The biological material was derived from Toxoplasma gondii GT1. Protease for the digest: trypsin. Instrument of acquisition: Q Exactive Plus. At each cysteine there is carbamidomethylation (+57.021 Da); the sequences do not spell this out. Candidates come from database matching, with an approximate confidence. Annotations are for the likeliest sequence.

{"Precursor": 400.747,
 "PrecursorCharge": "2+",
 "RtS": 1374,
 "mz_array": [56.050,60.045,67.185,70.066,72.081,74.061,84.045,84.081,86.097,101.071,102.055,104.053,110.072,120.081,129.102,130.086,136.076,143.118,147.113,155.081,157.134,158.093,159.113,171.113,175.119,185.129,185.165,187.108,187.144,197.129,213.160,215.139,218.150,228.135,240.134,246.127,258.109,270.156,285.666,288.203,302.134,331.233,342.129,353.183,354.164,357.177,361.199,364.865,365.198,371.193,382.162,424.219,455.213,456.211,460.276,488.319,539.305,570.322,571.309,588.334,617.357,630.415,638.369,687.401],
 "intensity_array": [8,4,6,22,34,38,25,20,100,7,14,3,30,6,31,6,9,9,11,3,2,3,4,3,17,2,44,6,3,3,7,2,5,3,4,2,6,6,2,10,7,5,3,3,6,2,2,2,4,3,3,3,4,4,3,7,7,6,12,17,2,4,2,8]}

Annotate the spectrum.
y1 +K 147.113
y2 +A 218.150
y3 +L 331.233
y4 +E 460.276
y5 +Q 588.334
y6 +V 687.401
b2 +LV 213.160
y1-18 129.102
y1-17 130.086
y5-18 570.322
y5-17 571.309
y5-18^2 285.666
a2 185.165
LA-28 internal 157.134
LA internal 185.129
VQ internal 228.135
QE internal 258.109
QEL-18 internal 353.183
VQE internal 357.177
QEL internal 371.193
immonium V 72.081
immonium E-18 84.045
immonium K-17 84.081
immonium L/I 86.097
immonium Q 101.071
immonium E 102.055

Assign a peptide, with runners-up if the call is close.
LVQELAK (0.99)